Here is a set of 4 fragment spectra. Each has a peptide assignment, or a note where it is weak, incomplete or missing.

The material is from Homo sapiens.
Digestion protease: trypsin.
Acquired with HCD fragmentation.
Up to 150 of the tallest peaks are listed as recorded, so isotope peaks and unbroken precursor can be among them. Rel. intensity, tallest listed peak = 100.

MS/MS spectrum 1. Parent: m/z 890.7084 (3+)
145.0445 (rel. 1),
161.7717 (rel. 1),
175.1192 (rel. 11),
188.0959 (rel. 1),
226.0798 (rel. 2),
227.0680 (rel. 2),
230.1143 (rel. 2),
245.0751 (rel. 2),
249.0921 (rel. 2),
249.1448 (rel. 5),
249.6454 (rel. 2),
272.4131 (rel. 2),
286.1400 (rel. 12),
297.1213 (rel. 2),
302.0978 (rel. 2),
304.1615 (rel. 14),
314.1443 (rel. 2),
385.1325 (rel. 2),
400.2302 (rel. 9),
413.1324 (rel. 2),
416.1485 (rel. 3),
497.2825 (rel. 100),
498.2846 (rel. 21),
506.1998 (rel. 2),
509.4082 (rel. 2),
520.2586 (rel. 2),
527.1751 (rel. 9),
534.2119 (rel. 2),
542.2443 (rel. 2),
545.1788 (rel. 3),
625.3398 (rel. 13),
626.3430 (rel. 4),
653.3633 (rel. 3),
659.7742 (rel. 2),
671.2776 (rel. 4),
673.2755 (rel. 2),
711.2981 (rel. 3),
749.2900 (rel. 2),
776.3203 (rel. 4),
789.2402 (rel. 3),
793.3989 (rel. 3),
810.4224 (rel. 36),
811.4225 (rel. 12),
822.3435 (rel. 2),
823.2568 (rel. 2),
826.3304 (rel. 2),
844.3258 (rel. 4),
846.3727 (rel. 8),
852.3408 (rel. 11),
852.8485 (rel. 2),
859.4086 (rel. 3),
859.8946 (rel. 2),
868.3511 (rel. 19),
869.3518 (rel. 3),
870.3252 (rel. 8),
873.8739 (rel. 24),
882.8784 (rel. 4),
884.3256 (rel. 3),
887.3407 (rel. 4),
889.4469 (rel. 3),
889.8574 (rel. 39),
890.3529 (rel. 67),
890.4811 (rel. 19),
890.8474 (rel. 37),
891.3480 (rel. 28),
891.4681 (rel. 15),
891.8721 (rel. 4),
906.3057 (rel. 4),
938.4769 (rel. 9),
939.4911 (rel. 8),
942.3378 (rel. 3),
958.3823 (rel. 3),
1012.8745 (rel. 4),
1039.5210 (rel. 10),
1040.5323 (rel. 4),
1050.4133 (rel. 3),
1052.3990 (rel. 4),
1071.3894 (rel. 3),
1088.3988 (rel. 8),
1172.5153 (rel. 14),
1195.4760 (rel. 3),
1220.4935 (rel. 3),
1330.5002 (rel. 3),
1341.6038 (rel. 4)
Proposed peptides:
* EDGNEEDK[Acetyl]ENQGDETQGQQPPQR (98%)
Monoisotopic mass: 2669.1073 Da | Matched intensity: 41% | From protein: Y-box-binding protein 1 (YBX1, P67809) | Order taken from the database: E1-D2, N4-E5, E6-D7, K8-E9, N10-Q11, G12-E14, G17-Q18, P21-Q22
Interpreted peaks: y4 at 497.2825 | y7 at 810.4224 | y4 isotope at 498.2846 | y5 at 625.3398 | y7 isotope at 811.4225 | int(DK[Acetyl]) at 286.1400 | y1 at 175.1192 | y9 at 1039.5210 | y8 at 938.4769 | y3 at 400.2302 | b5-H2O at 527.1751 | b9 at 1088.3988 | y4²⁺ at 249.1448 | y9 isotope at 1040.5323 | y5 isotope at 626.3430 | b8-NH3 at 942.3378 | b9-NH3 at 1071.3894 | b7 at 789.2402 | y7-NH3 at 793.3989 | b11 at 1330.5002 | b5 at 545.1788 | y9²⁺ at 520.2586 | b2 at 245.0751 | b3 at 302.0978 | y4²⁺ isotope at 249.6454 | int(QGQ) at 314.1443 | b2-H2O at 227.0680 | int(TQ) at 230.1143

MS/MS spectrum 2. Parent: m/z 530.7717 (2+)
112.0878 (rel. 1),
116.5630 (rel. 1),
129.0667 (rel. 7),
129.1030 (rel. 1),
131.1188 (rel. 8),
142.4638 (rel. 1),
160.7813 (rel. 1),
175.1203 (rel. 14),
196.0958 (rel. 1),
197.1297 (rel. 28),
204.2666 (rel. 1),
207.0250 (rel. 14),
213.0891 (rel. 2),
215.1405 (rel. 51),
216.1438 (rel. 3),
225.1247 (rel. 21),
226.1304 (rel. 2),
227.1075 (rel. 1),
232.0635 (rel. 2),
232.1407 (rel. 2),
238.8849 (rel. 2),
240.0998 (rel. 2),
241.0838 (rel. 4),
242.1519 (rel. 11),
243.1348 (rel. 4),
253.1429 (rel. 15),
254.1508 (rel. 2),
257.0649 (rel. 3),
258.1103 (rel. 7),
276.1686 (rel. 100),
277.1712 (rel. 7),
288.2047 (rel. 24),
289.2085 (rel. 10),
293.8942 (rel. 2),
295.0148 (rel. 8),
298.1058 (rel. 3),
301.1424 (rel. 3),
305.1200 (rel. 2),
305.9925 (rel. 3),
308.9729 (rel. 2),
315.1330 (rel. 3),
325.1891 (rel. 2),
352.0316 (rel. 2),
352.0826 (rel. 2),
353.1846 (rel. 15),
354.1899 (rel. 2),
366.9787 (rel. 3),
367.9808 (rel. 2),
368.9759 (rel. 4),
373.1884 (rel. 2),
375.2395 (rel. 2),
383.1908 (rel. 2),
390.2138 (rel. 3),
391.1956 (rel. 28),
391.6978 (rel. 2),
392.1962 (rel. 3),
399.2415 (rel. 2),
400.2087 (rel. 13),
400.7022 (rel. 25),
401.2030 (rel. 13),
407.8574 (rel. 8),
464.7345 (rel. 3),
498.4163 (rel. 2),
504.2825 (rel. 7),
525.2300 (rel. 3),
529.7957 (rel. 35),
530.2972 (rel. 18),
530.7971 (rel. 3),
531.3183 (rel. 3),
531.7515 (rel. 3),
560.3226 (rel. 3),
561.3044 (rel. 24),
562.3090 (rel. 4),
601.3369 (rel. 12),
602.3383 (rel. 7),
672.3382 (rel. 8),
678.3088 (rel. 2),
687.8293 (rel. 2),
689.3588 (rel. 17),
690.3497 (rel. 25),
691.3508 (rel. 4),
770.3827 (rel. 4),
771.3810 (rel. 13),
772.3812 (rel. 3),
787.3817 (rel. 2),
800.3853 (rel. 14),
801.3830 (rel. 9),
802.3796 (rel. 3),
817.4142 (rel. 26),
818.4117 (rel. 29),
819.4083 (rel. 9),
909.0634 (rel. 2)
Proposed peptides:
* EIQEGLN[Deamidated]TR (99%)
Monoisotopic mass: 1059.5197 Da | Matched intensity: 55% | From protein: V-type proton ATPase 116 kDa subunit a 2 (ATP6V0A2, Q9Y487) | Order taken from the database: E1-I2
Interpreted peaks: y2 at 276.1686 | a2 at 215.1405 | y7 at 818.4117 | y3 at 391.1956 | y7-H2O²⁺ at 400.7022 | y6 at 690.3497 | y5 at 561.3044 | b2-H2O at 225.1247 | b3-H2O at 353.1846 | y1 at 175.1203 | y7-H2O at 800.3853 | y7-H2O²⁺ isotope at 401.2030 | int(IQ) at 242.1519 | y7-H2O isotope at 801.3830 | y7 isotope at 819.4083 | y6-H2O at 672.3382 | int(QE) at 258.1103 | y2 isotope at 277.1712 | y4 at 504.2825 | y6 isotope at 691.3508 | y5 isotope at 562.3090 | b2 at 243.1348 | a2 isotope at 216.1438 | y3 isotope at 392.1962 | y7-H2O 2nd isotope at 802.3796 | int(QEG) at 315.1330 | int(QE-H2O) at 240.0998 | y3-H2O at 373.1884 | b3-H2O isotope at 354.1899 | b2-H2O isotope at 226.1304 | immonium R-NH3 at 112.0878

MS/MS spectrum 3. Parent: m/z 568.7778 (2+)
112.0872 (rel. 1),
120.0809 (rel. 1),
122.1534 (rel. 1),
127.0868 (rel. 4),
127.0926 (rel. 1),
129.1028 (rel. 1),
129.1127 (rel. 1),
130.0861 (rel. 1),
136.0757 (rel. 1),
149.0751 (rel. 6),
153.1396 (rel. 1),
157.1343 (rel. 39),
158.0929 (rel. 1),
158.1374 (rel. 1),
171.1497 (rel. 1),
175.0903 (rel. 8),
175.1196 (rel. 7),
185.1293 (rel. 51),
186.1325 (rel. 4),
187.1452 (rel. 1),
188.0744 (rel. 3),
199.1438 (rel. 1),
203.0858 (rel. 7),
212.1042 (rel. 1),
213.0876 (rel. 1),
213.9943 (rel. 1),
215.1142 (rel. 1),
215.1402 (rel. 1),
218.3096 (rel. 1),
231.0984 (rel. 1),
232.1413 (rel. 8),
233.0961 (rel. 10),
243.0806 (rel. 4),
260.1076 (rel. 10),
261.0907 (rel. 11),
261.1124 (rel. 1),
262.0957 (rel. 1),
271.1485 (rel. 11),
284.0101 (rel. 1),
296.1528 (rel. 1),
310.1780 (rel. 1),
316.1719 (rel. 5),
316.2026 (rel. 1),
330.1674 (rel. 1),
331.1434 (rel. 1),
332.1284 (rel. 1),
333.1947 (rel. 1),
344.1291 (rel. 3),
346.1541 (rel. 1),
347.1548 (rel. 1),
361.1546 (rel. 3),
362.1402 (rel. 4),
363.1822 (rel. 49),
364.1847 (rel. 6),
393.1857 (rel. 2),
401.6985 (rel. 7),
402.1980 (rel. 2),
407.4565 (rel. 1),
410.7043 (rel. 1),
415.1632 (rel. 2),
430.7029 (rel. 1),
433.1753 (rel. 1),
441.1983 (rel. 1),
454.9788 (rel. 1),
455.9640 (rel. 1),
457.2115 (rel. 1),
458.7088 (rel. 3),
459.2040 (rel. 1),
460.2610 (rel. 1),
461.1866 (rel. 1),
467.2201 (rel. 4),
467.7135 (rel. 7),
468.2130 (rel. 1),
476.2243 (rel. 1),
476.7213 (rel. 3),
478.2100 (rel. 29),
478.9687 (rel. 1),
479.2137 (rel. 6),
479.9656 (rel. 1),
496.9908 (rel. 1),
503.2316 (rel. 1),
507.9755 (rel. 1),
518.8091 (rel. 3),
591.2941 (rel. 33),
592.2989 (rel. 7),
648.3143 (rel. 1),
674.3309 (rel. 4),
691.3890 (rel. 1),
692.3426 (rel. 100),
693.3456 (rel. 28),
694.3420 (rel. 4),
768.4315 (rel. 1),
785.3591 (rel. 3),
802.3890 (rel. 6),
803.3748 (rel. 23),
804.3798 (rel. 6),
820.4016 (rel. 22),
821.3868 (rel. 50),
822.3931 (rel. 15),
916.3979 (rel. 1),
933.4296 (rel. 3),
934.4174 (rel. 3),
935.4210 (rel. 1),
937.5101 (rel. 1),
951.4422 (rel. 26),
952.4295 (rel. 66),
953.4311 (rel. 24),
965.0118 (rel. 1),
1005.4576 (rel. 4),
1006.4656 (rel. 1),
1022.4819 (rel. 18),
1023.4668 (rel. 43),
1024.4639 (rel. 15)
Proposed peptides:
* IAMQ[Deamidated]TLDMGR (50%)
* IAMQTLDMGR isolated at M+1 (50%)
From protein: Short-chain specific acyl-CoA dehydrogenase, mitochondrial (ACADS, P16219)
Interpreted peaks (top candidate): y6 at 692.3426 | y8 at 952.4295 | b2 at 185.1293 | y7 at 821.3868 | y3 at 363.1822 | y9 at 1023.4668 | a2 at 157.1343 | y5 at 591.2941 | y4 at 478.2100 | y6 isotope at 693.3456 | y8 isotope at 953.4311 | y7-H2O at 803.3748 | y9 isotope at 1024.4639 | y7 isotope at 822.3931 | int(MQ[Deamidated]) at 261.0907 | int(MQ[Deamidated]-CO) at 233.0961 | int(AM-CO) at 175.0903 | y2 at 232.1413 | y5 isotope at 592.2989 | y8-H2O²⁺ at 467.7135 | y1 at 175.1196 | int(AM) at 203.0858 | y4 isotope at 479.2137 | y3 isotope at 364.1847 | y7-H2O isotope at 804.3798 | b3 at 316.1719 | y6-H2O at 674.3309 | int(MQ[Deamidated]T) at 362.1402 | y9-H2O at 1005.4576 | b2 isotope at 186.1325 | y8-H2O at 934.4174 | y8²⁺ at 476.7213 | int(MQ[Deamidated]T-H2O) at 344.1291 | int(AMQ[Deamidated]) at 332.1284 | int(TLD) at 330.1674 | a2 isotope at 158.1374 | y8-H2O²⁺ isotope at 468.2130 | int(Q[Deamidated]T-H2O) at 213.0876 | y4-NH3 at 461.1866 | y3-NH3 at 346.1541 | y9-H2O isotope at 1006.4656 | y8-H2O isotope at 935.4210 | y2-NH3 at 215.1142 | y1-NH3 at 158.0929 | y9-H2O²⁺ at 503.2316 | int(Q[Deamidated]T) at 231.0984 | int(TL-CO) at 187.1452 | int(AMQ[Deamidated]T) at 433.1753 | y3-NH3 isotope at 347.1548 | y5²⁺ at 296.1528 | int(MQ[Deamidated]) isotope at 262.0957 | immonium R-NH3 at 112.0872 | int(TL) at 215.1402 | immonium R at 129.1127

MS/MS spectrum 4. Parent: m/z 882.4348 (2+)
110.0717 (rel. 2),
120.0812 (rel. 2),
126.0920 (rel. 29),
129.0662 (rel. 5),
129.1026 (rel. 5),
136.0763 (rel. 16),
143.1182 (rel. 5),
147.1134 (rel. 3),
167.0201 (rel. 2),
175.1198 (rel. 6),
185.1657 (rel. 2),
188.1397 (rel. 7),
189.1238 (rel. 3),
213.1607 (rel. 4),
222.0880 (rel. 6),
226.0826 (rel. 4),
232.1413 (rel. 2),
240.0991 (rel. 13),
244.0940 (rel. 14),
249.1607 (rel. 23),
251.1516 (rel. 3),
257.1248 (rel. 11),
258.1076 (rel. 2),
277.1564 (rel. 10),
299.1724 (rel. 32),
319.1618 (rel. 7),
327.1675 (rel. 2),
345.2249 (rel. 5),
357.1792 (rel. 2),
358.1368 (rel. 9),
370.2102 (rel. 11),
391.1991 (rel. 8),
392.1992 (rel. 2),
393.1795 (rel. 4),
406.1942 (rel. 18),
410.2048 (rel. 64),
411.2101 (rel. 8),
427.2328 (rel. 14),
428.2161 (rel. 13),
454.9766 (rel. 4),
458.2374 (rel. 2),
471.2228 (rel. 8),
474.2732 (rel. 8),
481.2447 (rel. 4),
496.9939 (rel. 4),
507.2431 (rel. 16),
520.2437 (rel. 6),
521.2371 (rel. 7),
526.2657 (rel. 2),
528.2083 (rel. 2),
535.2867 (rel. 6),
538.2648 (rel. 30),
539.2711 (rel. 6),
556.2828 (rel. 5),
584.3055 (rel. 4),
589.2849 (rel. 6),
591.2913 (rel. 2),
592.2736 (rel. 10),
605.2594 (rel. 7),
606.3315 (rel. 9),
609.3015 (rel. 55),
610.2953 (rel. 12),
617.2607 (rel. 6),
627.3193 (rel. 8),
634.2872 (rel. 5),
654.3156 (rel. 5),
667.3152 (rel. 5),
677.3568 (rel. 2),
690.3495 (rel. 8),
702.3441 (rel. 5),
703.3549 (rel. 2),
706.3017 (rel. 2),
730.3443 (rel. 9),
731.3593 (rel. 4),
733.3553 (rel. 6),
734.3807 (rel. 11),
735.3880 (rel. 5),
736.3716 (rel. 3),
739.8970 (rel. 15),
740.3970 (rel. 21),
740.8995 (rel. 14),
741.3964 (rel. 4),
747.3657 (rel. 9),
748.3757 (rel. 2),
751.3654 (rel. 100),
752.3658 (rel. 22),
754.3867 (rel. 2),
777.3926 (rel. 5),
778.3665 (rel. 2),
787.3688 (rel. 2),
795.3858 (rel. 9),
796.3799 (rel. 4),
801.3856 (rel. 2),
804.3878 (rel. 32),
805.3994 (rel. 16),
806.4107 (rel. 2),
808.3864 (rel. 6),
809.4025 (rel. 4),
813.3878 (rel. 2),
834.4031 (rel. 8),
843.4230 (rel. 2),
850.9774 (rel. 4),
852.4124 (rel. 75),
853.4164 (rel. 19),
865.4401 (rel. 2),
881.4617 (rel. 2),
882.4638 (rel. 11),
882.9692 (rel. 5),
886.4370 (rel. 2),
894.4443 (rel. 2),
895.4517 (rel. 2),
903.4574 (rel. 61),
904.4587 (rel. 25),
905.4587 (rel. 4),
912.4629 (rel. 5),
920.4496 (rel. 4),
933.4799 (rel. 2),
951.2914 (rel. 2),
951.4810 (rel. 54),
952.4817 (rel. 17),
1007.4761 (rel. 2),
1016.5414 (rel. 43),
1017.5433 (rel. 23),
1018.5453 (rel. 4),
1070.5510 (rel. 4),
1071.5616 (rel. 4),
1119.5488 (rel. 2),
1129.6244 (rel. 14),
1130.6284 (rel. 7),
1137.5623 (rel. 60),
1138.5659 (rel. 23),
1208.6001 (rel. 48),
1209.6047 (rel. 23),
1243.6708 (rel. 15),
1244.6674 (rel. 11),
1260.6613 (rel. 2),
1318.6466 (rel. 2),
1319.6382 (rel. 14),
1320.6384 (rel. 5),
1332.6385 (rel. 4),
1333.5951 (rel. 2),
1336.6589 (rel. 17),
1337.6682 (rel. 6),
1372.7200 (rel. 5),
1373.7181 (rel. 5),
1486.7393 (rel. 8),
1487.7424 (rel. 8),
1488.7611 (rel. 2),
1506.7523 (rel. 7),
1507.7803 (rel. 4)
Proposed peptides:
* EQK[Acetyl]QAWVTPFTSGDK (98%)
Monoisotopic mass: 1762.8526 Da | Matched intensity: 54% | From protein: Short-chain specific acyl-CoA dehydrogenase, mitochondrial (ACADS, P16219) | Order taken from the database: E1-Q2, G13-D14
Interpreted peaks: y7 at 751.3654 | y8 at 852.4124 | b3-H2O at 410.2048 | y10 at 1137.5623 | b5-H2O at 609.3015 | y9 at 951.4810 | y11 at 1208.6001 | int(QK[Acetyl]) at 299.1724 | b4-H2O at 538.2648 | immonium K(ac)-NH3 at 126.0920 | y10 isotope at 1138.5659 | y11 isotope at 1209.6047 | y7 isotope at 752.3658 | y8 isotope at 853.4164 | y4 at 406.1942 | y9 isotope at 952.4817 | y12 at 1336.6589 | y5 at 507.2431 | int(QK[Acetyl]Q) at 427.2328 | y12-NH3 at 1319.6382 | b2-H2O at 240.0991 | b3 at 428.2161 | int(K[Acetyl]QA) at 370.2102 | b6-H2O at 795.3858 | y8-H2O at 834.4031 | b3-H2O isotope at 411.2101 | int(PFTSGD) at 605.2594 | y3 at 319.1618 | y13 at 1506.7523 | y7-H2O at 733.3553 | y12 isotope at 1337.6682 | b4-H2O isotope at 539.2711 | immonium K(ac) at 143.1182 | y12-NH3 isotope at 1320.6384 | b7 at 912.4629 | y6 at 654.3156 | y1-H2O at 129.1026 | int(FTSG) at 393.1795 | y14-NH3²⁺ at 809.4025 | y1 at 147.1134 | b2 at 258.1076 | immonium F at 120.0812 | b7-H2O isotope at 895.4517 | b7-H2O at 894.4443 | y12-H2O at 1318.6466 | b6 at 813.3878 | y10-H2O at 1119.5488 | y9-H2O at 933.4799